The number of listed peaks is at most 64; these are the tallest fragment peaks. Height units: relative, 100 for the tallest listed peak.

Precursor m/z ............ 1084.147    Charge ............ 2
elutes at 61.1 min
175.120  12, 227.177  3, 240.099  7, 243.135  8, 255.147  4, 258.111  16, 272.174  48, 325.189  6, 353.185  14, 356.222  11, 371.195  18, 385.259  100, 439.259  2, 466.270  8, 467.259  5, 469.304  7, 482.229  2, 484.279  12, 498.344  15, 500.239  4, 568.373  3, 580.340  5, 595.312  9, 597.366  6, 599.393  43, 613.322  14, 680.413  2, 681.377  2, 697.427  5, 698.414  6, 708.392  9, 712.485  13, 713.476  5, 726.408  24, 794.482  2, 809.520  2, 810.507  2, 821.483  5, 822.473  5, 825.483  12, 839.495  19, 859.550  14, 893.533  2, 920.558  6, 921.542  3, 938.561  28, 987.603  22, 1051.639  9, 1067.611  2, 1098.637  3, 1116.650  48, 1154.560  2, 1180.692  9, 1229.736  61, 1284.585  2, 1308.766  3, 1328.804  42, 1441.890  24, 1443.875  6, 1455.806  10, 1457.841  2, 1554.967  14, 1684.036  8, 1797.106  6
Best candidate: EQILELLVLEQFLTILPR
Confidence in the match: near certain, 99%
Not ruled out: none
Mods: none; Chemical formula: C102H171N23O28; Monoisotopic mass: 2166.2664 Da; Intensity explained: 90%; Backbone bonds with an ion: 16 of 17; Observed mass: 2166.279 Da; Stretches of unproven order: E1-Q2
Peak annotations:
175.120  12 = y1, 227.177  3 = internal-IL, 240.099  7 = b2-H2O, 243.135  8 = internal-LE, 255.147  4 = y2-NH3, 258.111  16 = b2, 272.174  48 = y2, 325.189  6 = none, 353.185  14 = b3-H2O, 356.222  11 = internal-ILE, 371.195  18 = b3, 385.259  100 = y3, 439.259  2 = none, 466.270  8 = b4-H2O, 467.259  5 = b4-NH3, 469.304  7 = internal-ILEL, 482.229  2 = none, 484.279  12 = b4, 498.344  15 = y4, 500.239  4 = none, 568.373  3 = none, 580.340  5 = none, 595.312  9 = b5-H2O, 597.366  6 = none, 599.393  43 = y5, 613.322  14 = b5, 680.413  2 = none, 681.377  2 = none, 697.427  5 = none, 698.414  6 = a6, 708.392  9 = b6-H2O, 712.485  13 = y6, 713.476  5 = none, 726.408  24 = b6, 794.482  2 = none, 809.520  2 = none, 810.507  2 = none, 821.483  5 = b7-H2O, 822.473  5 = b7-NH3, 825.483  12 = none, 839.495  19 = b7, 859.550  14 = y7, 893.533  2 = none, 920.558  6 = b8-H2O, 921.542  3 = b8-NH3, 938.561  28 = b8, 987.603  22 = y8, 1051.639  9 = b9, 1067.611  2 = none, 1098.637  3 = y9-H2O, 1116.650  48 = y9, 1154.560  2 = none, 1180.692  9 = b10, 1229.736  61 = y10, 1284.585  2 = none, 1308.766  3 = none, 1328.804  42 = y11, 1441.890  24 = y12, 1443.875  6 = none, 1455.806  10 = b12, 1457.841  2 = none, 1554.967  14 = y13, 1684.036  8 = none, 1797.106  6 = y15

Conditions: The sample originates from Homo sapiens. The enzyme used for digestion was trypsin. Fragmentation technique: HCD.